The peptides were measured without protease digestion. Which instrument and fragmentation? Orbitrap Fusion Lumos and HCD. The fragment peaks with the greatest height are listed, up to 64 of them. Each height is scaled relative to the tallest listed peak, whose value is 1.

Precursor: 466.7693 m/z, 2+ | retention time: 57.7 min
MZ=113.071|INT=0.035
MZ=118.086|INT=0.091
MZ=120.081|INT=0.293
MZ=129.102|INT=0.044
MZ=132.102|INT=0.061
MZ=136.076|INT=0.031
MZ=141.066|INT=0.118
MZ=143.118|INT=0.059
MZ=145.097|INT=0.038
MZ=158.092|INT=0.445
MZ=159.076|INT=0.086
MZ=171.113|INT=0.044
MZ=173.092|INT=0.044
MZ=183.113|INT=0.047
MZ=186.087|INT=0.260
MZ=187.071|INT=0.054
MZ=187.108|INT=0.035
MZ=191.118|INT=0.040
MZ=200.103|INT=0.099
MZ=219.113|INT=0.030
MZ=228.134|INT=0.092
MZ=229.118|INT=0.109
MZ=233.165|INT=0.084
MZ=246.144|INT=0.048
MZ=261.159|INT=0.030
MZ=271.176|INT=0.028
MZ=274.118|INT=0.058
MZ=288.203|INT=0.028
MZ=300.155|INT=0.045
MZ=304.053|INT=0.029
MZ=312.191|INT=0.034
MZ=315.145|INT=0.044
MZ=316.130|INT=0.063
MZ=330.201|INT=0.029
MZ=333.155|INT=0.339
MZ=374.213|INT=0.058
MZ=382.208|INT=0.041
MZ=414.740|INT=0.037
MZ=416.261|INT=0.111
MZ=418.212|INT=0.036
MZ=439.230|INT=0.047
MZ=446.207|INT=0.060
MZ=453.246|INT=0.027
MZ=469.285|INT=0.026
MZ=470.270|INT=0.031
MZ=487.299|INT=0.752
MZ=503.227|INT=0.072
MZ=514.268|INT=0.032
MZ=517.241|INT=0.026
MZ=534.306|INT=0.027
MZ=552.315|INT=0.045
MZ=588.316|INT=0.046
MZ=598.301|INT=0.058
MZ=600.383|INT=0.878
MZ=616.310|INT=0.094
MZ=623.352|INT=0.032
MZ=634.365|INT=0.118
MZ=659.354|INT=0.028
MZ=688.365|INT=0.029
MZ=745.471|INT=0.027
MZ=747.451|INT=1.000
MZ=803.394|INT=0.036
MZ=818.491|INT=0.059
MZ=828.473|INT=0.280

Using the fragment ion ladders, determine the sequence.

The precursor sits at m/z 466.7693 with charge 2+, so the neutral mass is 931.524 Da.

y series, read from the C-terminus, beginning at water plus a proton (19.018):
y1 132.102: +113.084 = L/I
y2 288.203: +156.101 = R
y3 416.261: +128.058 = Q
y4 487.299: +71.038 = A
y5 600.383: +113.084 = L/I
y6 747.451: +147.068 = F
y7 818.491: +71.040 = A
The whole peptide (MH+) lies 114.04 above the last y ion, matching N

b series | from N-terminus | start H+ (1.007):
b2 186.087: +185.080 = a gap consistent with A + N, or G + Q
b3 333.155: +147.068 = F

The assignment is NAFLAQRI, and calculation gives its mass as 931.524 Da. Note that the steps do not separate L from I.

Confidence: 0.99
Ions assigned: 132.102: y1 +I; 288.203: y2 +R; 416.261: y3 +Q; 487.299: y4 +A; 600.383: y5 +L; 747.451: y6 +F; 818.491: y7 +A; 186.087: b2 +NA; 333.155: b3 +F; 271.176: y2-NH3; 469.285: y4-H2O; 470.270: y4-NH3; 315.145: b3-H2O; 316.130: b3-NH3; 158.092: a2; 191.118: internal AF-CO; 200.103: internal AQ; 219.113: internal AF; 233.165: internal FL-CO; 261.159: internal FL; 120.081: imm(F)